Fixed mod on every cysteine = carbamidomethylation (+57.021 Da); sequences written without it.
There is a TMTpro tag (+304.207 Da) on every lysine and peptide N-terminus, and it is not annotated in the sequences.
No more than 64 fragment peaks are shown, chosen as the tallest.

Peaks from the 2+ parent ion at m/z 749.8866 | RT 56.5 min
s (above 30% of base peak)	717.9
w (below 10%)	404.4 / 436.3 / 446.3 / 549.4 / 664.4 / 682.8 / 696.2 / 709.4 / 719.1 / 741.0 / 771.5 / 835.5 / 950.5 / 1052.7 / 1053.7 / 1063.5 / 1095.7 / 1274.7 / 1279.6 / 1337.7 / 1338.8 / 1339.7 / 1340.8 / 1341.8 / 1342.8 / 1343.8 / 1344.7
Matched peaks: 835.5: y8, 436.3: b1, 549.4: b2, 664.4: b3
Possible sequences:
1. MIDM[Oxidation]LAANSGR: fairly high, 90%
Molecular formula: C55[13C]7H108N16[15N]2O20S2 | Calculated mass: 1497.7604 Da | Backbone bonds with an ion: 3 of 10 | Source protein: Probable ATP-dependent RNA helicase DDX46 (DDX46, Q7L014) | Location: 506-516 | Order taken from the database: M4-R11

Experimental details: Sampled organism(s): Homo sapiens. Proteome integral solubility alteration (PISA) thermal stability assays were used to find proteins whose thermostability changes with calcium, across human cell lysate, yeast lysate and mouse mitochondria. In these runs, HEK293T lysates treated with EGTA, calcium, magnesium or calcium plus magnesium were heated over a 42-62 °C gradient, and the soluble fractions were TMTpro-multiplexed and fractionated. The sample: strain: HEK293T; material: cell lysate, soluble fraction after heating; treatment: thermal gradient 42-62 °C (PISA); fraction: 2. The protease used was trypsin. MS instrument: Orbitrap Eclipse | fragmentation: CID. Fragment masses are of low resolution, good to about 0.5 m/z.